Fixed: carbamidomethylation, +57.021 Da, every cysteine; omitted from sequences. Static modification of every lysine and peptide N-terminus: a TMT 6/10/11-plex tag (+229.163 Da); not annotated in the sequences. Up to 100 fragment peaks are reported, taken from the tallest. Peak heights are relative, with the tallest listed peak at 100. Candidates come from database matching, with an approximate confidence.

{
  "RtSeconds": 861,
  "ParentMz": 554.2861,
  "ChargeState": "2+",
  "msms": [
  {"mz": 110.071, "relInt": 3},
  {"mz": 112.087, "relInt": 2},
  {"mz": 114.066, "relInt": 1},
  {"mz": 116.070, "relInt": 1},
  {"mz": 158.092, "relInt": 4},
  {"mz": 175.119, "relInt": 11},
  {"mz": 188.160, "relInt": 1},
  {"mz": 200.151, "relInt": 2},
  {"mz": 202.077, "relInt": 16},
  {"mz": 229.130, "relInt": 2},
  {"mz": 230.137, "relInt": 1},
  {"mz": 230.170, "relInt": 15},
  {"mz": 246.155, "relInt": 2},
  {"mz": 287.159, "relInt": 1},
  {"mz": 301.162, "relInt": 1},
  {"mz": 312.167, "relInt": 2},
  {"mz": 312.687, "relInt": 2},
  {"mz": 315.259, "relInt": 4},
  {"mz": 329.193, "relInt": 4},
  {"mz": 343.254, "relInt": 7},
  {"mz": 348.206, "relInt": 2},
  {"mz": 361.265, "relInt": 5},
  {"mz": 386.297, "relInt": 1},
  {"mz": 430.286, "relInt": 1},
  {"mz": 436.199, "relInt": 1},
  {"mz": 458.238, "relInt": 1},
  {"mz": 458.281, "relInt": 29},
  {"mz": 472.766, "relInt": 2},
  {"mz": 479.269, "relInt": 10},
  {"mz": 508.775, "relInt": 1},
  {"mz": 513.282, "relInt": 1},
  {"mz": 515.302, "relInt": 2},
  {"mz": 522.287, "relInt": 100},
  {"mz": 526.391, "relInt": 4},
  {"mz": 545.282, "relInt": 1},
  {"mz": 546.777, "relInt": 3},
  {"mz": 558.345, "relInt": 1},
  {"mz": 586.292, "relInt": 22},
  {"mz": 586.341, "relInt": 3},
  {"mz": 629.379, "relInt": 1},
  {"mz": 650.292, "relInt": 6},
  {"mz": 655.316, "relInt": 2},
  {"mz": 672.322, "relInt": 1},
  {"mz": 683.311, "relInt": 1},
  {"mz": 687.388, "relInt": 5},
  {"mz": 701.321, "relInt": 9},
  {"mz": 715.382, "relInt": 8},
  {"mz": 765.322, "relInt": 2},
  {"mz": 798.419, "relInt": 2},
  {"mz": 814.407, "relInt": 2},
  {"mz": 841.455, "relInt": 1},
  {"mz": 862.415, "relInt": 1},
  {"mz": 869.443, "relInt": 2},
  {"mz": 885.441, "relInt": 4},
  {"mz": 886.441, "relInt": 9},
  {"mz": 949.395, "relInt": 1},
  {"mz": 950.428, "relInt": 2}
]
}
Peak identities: 175.119 -> y1 | 246.155 -> y2 | 650.292 -> y6 | 765.322 -> y7 | 343.254 -> b1 | 458.281 -> b2 | 515.302 -> b3 | 586.341 -> b4 | 715.382 -> b5 | 862.415 -> b6 | 158.092 -> y1-NH3 | 229.130 -> y2-NH3 | 329.193 -> y3-CH4SO | 458.238 -> y4-CH4SO | 586.292 -> y6-CH4SO | 701.321 -> y7-CH4SO | 798.419 -> b6-CH4SO | 315.259 -> a1 | 430.286 -> a2 | 558.345 -> a4 | 687.388 -> a5 | 522.287 -> precursor-CH4SO²⁺ | 545.282 -> precursor-H2O²⁺ | 112.087 -> Imm-R-NH3 | 230.170 -> tag ion
Candidate: LN(deam)GAEM(ox)AR [near certain]
Modifications: deamidation on N2 and oxidation on M6; Molecular formula: C42[13C]4H79N12[15N]O16S; Monoisotopic mass: 1106.5593 Da; Error: -1.5 ppm; Matched intensity: 73%; Backbone bonds with an ion: 7 of 7; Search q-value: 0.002; Observed mass: 1106.558 Da

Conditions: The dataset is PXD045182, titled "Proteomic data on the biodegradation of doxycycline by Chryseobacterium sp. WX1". This sample is of Chryseobacterium sp. P567 origin. Recorded for this sample: strain: WX1; material: cells; time: 24 h; medium: doxycycline degradation medium. Cleavage enzyme: trypsin. Spectra were recorded on Orbitrap Exploris 480 using HCD fragmentation.